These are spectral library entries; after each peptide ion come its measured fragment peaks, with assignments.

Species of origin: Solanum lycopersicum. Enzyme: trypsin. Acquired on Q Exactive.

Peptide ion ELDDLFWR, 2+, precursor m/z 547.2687
{116.200, 10%}
{120.081, 50%} [imm F]
{129.103, 20%}
{130.087, 14%}
{136.076, 20%}
{147.113, 21%}
{175.119, 67%} [y1]
{197.128, 90%}
{201.124, 12%}
{215.139, 100%} [a2]
{225.123, 42%} [b2-H2O]
{344.174, 16%} [y2-NH3]
{361.199, 58%} [y2]
{508.266, 66%} [y3]
{621.349, 74%} [y4]
{736.383, 48%} [y5]
{851.400, 98%} [y6]
Posterior probability: 0.99

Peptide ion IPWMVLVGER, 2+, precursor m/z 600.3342
{120.081, 17%}
{125.071, 19%}
{136.076, 6%}
{159.091, 10%} [imm W]
{175.119, 20%} [y1]
{183.149, 18%} [a2]
{205.097, 6%}
{211.144, 16%} [b2]
{225.778, 6%}
{256.146, 30%} [int PW-CO]
{284.140, 44%} [int PW]
{318.127, 5%} [int WM]
{361.182, 10%} [y3]
{397.227, 5%} [b3]
{415.181, 8%} [int PWM]
{460.253, 8%} [y4]
{514.251, 9%} [int PWMV]
{543.798, 10%} [y9^2+]
{573.339, 37%} [y5]
{672.402, 42%} [y6]
{803.443, 100%} [y7]
{989.524, 64%} [y8]
{1086.576, 19%} [y9]
Posterior probability: 0.99

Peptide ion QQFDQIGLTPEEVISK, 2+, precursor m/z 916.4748
{120.081, 24%} [imm F]
{129.066, 12%}
{129.102, 16%} [y1-H2O]
{130.086, 6%} [y1-NH3]
{146.093, 17%}
{147.112, 14%} [y1]
{159.092, 13%}
{212.103, 4%}
{216.133, 4%} [y2-H2O]
{226.119, 11%}
{227.103, 10%} [int PE]
{230.077, 17%}
{234.145, 25%} [y2]
{239.114, 13%} [b2-H2O]
{240.097, 39%} [b2-NH3]
{244.093, 13%} [int DQ]
{257.124, 22%} [b2]
{342.134, 5%}
{347.230, 22%} [y3]
{356.145, 25%} [int PEE]
{359.156, 18%}
{387.164, 21%} [b3-NH3]
{391.161, 24%} [int QFD]
{404.194, 10%} [b3]
{426.198, 5%}
{444.206, 4%}
{446.299, 11%} [y4]
{455.213, 19%} [int PEEV]
{501.209, 24%} [b4-H2O]
{502.193, 33%} [b4-NH3]
{519.220, 20%} [b4]
{556.267, 11%}
{568.300, 7%} [int PEEVI]
{575.353, 8%}
{614.286, 5%}
{629.268, 13%} [b5-H2O]
{630.257, 18%} [b5-NH3]
{647.291, 4%}
{726.369, 6%}
{742.352, 11%} [b6-H2O]
{743.334, 21%} [b6-NH3]
{760.369, 4%} [b6]
{794.861, 14%}
{799.382, 4%} [b7-H2O]
{801.435, 74%} [y7]
{821.439, 4%}
{839.460, 5%}
{858.466, 4%}
{902.480, 41%} [y8]
{907.473, 18%} [parent-H2O^2+]
{907.967, 25%} [parent-NH3^2+]
{912.444, 9%}
{1013.512, 15%} [b9-H2O]
{1015.568, 13%} [y9]
{1031.521, 4%} [b9]
{1072.588, 100%} [y10]
{1090.559, 5%}
{1185.671, 32%} [y11]
{1296.702, 6%} [y12-NH3]
{1313.721, 5%} [y12]
{1368.653, 5%} [b12-H2O]
{1428.758, 5%} [y13]
{1575.834, 12%} [y14]
{1588.710, 15%}
Posterior probability: 0.99

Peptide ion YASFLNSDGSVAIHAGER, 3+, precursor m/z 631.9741
{110.071, 26%} [imm H]
{120.081, 61%} [imm F]
{129.102, 42%}
{130.086, 7%}
{136.076, 100%} [imm Y]
{143.117, 5%} [int VA-CO]
{147.113, 10%}
{155.070, 27%}
{157.097, 6%}
{159.091, 6%}
{171.112, 8%} [int VA]
{173.129, 9%}
{175.119, 37%} [y1]
{183.149, 19%}
{185.092, 6%}
{186.123, 6%}
{187.144, 9%}
{199.071, 5%}
{201.123, 19%}
{202.083, 8%} [int NS]
{207.113, 74%} [a2]
{211.145, 6%}
{217.082, 17%}
{219.150, 10%}
{226.154, 5%}
{227.068, 6%}
{228.134, 9%} [int LN]
{229.119, 6%}
{233.164, 7%}
{235.108, 42%} [b2]
{243.132, 6%}
{245.077, 10%}
{279.133, 10%}
{282.107, 5%}
{304.130, 7%} [b3-H2O]
{322.140, 7%} [b3]
{361.197, 7%}
{365.187, 5%}
{432.219, 17%} [y4]
{456.794, 7%}
{458.733, 9%}
{469.207, 5%} [b4]
{556.281, 6%} [y11^2+]
{569.277, 41%} [y5]
{600.296, 6%}
{619.282, 7%}
{656.816, 7%} [y13^2+]
{675.682, 6%}
{682.365, 21%} [y6]
{706.312, 47%}
{708.706, 6%}
{742.381, 9%}
{753.399, 41%} [y7]
{766.895, 6%}
{805.450, 6%}
{819.405, 23%}
{820.398, 10%}
{852.467, 9%} [y8]
{906.415, 7%}
{916.450, 48%}
{996.510, 28%} [y10]
{1111.542, 19%} [y11]
{1198.576, 10%} [y12]
{1312.634, 6%} [y13]
Posterior probability: 0.99

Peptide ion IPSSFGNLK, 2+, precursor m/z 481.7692
{110.072, 18%}
{120.081, 23%} [imm F]
{129.102, 25%} [y1-H2O]
{130.065, 3%}
{130.086, 10%} [y1-NH3]
{136.076, 23%}
{147.113, 19%} [y1]
{155.081, 2%}
{157.061, 2%}
{157.097, 20%} [int PS-CO]
{159.091, 2%}
{167.082, 4%} [int PS-H2O]
{173.129, 3%}
{175.119, 9%}
{183.149, 9%} [a2]
{185.092, 19%} [int PS]
{196.089, 2%}
{197.129, 2%}
{201.124, 6%}
{211.144, 10%} [b2]
{224.116, 2%}
{231.116, 2%}
{234.145, 2%}
{235.107, 2%} [int SF]
{235.144, 6%}
{254.114, 7%} [int PSS-H2O]
{260.197, 2%} [y2]
{270.124, 2%}
{272.124, 3%} [int PSS]
{272.172, 8%}
{299.140, 3%}
{312.155, 2%}
{319.141, 3%} [int FGN]
{345.156, 2%}
{359.241, 3%}
{374.242, 5%} [y3]
{406.171, 2%} [int SFGN]
{416.219, 4%} [y8-H2O^2+]
{425.227, 57%} [y8^2+]
{431.261, 17%} [y4]
{519.258, 3%}
{561.274, 3%}
{573.232, 3%}
{578.331, 15%} [y5]
{587.346, 2%}
{589.274, 2%}
{590.259, 9%} [int PSSFGN]
{606.291, 3%}
{647.349, 2%} [y6-H2O]
{665.361, 43%} [y6]
{675.343, 3%} [a7]
{700.386, 7%}
{703.341, 10%} [b7]
{734.384, 9%} [y7-H2O]
{735.366, 2%} [y7-NH3]
{752.394, 100%} [y7]
{762.383, 7%}
{832.429, 3%}
{849.446, 42%} [y8]
Posterior probability: 0.99

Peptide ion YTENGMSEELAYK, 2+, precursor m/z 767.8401
{119.049, 3%}
{120.081, 12%}
{129.102, 15%} [y1-H2O]
{130.086, 11%} [y1-NH3]
{136.076, 100%} [imm Y]
{147.113, 21%} [y1]
{186.124, 3%}
{192.102, 23%}
{199.071, 2%}
{202.086, 2%}
{203.103, 3%} [int TE-CO]
{213.087, 2%} [int TE-H2O]
{227.103, 3%}
{230.080, 6%}
{231.098, 7%} [int TE]
{233.092, 8%}
{237.123, 36%} [a2]
{246.181, 3%}
{247.108, 26%} [b2-H2O]
{261.086, 6%}
{262.140, 6%}
{265.118, 15%} [b2]
{278.114, 22%}
{283.103, 3%} [int ENG-H2O]
{301.114, 2%} [int ENG]
{310.177, 18%} [y2]
{319.161, 16%}
{338.144, 3%}
{376.151, 8%} [b3-H2O]
{381.213, 18%} [y3]
{392.174, 2%}
{418.229, 7%}
{459.211, 2%} [int SEEL]
{485.752, 7%}
{494.298, 10%} [y4]
{518.226, 2%}
{520.230, 2%}
{541.287, 3%}
{548.200, 6%} [b5-NH3]
{621.277, 2%}
{623.341, 7%} [y5]
{640.374, 3%}
{752.384, 8%} [y6]
{758.881, 2%}
{759.381, 6%}
{794.445, 6%}
{839.413, 29%} [y7]
{841.448, 2%}
{865.472, 3%}
{916.417, 2%}
{970.483, 25%}
{1027.481, 19%} [y9]
{1099.592, 9%}
{1117.566, 13%}
{1124.490, 3%} [y10-NH3]
{1141.513, 18%} [y10]
{1188.639, 8%}
{1216.632, 9%}
{1252.545, 6%} [y11-H2O]
{1270.553, 17%} [y11]
{1273.662, 2%}
{1274.662, 3%}
{1371.620, 7%} [y12]
{1388.670, 7%}
Posterior probability: 0.99